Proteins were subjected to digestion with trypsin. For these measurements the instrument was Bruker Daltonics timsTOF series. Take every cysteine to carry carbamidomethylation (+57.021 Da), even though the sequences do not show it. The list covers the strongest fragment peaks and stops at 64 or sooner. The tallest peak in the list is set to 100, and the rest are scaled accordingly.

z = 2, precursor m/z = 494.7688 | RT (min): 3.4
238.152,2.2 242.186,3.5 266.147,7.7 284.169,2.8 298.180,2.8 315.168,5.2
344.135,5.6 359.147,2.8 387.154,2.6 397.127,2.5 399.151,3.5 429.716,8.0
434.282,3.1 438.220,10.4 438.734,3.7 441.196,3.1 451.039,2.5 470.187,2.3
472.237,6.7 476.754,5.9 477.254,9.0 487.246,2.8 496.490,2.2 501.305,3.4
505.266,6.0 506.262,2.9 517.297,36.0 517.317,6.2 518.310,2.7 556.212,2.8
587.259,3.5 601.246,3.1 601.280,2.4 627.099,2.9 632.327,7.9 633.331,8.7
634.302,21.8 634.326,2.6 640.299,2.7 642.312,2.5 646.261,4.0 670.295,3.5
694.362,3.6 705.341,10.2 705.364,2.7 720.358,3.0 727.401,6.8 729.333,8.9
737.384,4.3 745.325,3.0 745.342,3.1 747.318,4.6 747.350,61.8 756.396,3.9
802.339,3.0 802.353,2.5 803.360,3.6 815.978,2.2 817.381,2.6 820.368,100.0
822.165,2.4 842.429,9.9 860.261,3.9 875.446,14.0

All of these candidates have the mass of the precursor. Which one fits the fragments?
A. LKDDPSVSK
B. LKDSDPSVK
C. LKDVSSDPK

Answer A: LKDDPSVSK.

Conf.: 0.99
Matched peaks: b2 at 242.186, y8-NH3 2+ at 429.716, y8 2+ at 438.220, b4 at 472.237, y5 at 517.297, y6 at 632.327, y7-H2O at 729.333, b7-H2O at 737.384, y7 at 747.350, b8 at 842.429, y8 at 875.446